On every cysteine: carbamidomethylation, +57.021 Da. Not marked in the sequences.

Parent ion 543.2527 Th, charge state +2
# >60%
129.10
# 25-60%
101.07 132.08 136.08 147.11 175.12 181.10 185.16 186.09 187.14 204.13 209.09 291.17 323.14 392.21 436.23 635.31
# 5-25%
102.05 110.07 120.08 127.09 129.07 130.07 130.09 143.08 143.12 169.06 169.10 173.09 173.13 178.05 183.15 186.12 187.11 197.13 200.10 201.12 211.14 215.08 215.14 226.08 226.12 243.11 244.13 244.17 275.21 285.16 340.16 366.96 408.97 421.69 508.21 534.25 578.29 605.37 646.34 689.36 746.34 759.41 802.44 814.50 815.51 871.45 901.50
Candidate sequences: {"(pyro)-QPNQGWTSGK": "99%"}
Modified residues: cyclisation to pyroglutamate on the N-terminus | Formula: C47H68N14O16 | Theoretical neutral mass: 1084.4938 Da | Matched intensity: 41% | Order not shown by the fragments: Q1-P2
Fragment ions:
mz,ion
147.11,y1
204.13,y2
291.17,y3
392.21,y4
578.29,y5
635.31,y6
209.09,b2
323.14,b3
508.21,b5
129.10,y1-H2O
130.09,y1-NH3
186.12,y2-H2O
187.11,y2-NH3
746.34,y7-NH3
181.10,a2
534.25,parent-H2O++
340.16,internal PNQ
101.07,imm(Q)

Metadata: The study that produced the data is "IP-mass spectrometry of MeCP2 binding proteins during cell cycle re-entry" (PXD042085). Sample: Mus musculus. Sample details: strain: NIH3T3; material: cells; time: 9 hours. For digestion, trypsin was used. Acquisition instrument: Q Exactive.